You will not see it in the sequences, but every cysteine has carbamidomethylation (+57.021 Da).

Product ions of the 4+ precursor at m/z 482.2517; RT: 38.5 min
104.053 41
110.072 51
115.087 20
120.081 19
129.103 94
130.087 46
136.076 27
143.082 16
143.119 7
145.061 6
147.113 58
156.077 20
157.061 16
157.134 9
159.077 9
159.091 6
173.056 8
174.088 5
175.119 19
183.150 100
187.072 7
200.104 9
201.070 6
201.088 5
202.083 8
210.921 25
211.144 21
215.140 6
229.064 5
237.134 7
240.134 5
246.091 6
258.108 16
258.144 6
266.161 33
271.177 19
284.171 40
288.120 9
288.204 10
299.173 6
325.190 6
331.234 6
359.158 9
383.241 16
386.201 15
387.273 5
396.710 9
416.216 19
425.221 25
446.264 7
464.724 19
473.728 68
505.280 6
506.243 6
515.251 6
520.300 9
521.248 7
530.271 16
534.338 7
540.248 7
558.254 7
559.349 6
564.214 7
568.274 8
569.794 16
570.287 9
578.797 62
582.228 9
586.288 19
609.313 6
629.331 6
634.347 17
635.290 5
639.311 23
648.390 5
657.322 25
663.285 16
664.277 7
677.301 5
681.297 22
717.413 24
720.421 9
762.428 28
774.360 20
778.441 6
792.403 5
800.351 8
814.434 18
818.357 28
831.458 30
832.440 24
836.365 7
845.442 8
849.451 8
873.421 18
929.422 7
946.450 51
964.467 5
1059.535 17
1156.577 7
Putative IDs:
* AAGVTGEAIPIN(-nh3)GGTNHVHK (prob. 75%)
* something else (prob. 25%)
Matched peaks: 110.072 [Imm-H], 115.087 [a2], 129.103 [y1-H2O], 130.087 [y1-NH3], 143.082 [b2], 147.113 [y1], 159.077 [internal TG], 183.150 [internal IP-CO], 187.072 [internal GE], 200.104 [b3], 201.088 [internal EA], 211.144 [internal IP], 237.134 [internal HV], 240.134 [internal GVT-H2O], 258.108 [internal GEA], 258.144 [internal GVT], 266.161 [y2-H2O], 271.177 [a4], 284.171 [y2], 288.120 [internal TGE], 299.173 [b4], 359.158 [internal TGEA], 383.241 [y3], 386.201 [y11+++], 396.710 [y7++], 416.216 [y8-H2O++], 425.221 [y8++], 464.724 [y9-H2O++], 473.728 [y9++], 520.300 [y4], 530.271 [y10++], 568.274 [b7-H2O], 569.794 [y11-H2O++], 570.287 [y11-NH3++], 578.797 [y11++], 586.288 [b7], 629.331 [a8], 634.347 [y5], 639.311 [b8-H2O], 657.322 [b8], 849.451 [b10-H2O], 929.422 [y9-NH3], 946.450 [y9], 1059.535 [y10]

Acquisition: Sample organism: Clostridioides difficile 630. Digestion: trypsin. Data were collected with HCD fragmentation on Q Exactive HF.